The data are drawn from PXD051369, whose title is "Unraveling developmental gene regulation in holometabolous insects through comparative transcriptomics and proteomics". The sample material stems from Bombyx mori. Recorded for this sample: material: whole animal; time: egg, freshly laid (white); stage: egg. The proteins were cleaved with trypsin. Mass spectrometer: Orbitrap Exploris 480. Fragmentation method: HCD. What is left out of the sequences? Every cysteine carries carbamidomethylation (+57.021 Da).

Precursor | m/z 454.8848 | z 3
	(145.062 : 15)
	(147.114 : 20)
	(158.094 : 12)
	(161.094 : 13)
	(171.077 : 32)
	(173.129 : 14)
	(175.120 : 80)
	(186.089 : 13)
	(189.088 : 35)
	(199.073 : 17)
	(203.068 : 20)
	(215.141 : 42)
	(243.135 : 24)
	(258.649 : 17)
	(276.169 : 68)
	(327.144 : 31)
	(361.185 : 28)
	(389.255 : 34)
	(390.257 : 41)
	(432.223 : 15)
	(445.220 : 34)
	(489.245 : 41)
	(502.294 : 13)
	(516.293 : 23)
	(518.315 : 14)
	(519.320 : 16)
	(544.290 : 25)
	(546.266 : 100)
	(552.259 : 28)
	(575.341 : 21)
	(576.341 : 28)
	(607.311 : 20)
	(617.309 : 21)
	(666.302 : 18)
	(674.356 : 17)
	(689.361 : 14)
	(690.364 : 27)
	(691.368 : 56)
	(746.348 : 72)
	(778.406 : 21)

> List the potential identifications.
- SRGGSVSDAGGAADR (almost certain)

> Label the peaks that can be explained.
mz,ion
175.120,y1+
361.185,y3+
432.223,y4+
489.245,y5+
546.266,y6+
617.309,y7+
445.220,b5+
544.290,b6+
746.348,b8+
158.094,y1-NH3+
516.293,a6+
186.089,int. AGG

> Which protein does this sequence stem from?
vesicle-fusing ATPase (ter94, Q2V0H5), residues 583 to 597.

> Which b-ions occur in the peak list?
b5, b6 and b8.

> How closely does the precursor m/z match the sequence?
Error in ppm: +3.1 (calculated m/z 454.8834).